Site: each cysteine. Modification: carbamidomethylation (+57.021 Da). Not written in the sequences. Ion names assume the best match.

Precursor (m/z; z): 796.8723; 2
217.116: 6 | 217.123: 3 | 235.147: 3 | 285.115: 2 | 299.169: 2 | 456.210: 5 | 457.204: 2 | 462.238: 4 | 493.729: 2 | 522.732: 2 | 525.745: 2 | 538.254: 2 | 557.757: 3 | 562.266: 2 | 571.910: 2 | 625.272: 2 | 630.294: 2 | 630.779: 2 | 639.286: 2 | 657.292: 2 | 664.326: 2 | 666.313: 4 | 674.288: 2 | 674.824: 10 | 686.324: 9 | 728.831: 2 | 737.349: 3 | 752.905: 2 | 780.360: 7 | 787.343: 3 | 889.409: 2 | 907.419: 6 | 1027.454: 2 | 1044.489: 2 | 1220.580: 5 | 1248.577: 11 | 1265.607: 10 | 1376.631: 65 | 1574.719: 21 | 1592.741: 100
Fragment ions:
217.116  y2
235.147  a2
456.210  y4-NH3
457.204  internal EAQQ
462.238  b5
557.757  y10-NH3++
630.294  y12++
657.292  y13-NH3++
686.324  b7
728.831  b14-NH3++
737.349  b14++
889.409  y8-H2O
907.419  y8
1027.454  y9-NH3
1044.489  y9
1220.580  a12
1248.577  b12
1376.631  b13
1592.741  p
Match: VYAGASHPHEAQQPT, probability 99%
Molecular formula: C69H101N21O23
Monoisotopic mass: 1591.7379 Da
Mass error: -4.9 ppm
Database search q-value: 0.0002
Source protein: Large ribosomal subunit protein uL13 (rplM, B2URH4)
Position in protein: 124-138
Observed mass: 1591.730 Da
Residues whose order the peaks leave open: V1-A3, G4-A5, P8-Q12

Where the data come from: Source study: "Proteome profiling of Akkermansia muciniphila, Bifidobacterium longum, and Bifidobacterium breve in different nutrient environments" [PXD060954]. The sample under study is from Akkermansia muciniphila ATCC BAA-835. Conditions of this sample: strain: ATCC BAA-835; treatment: monoculture; medium: BHI base medium; material: cell pellet; time: 24 h. Enzyme used for proteolysis: trypsin. Source instrument: timsTOF Pro.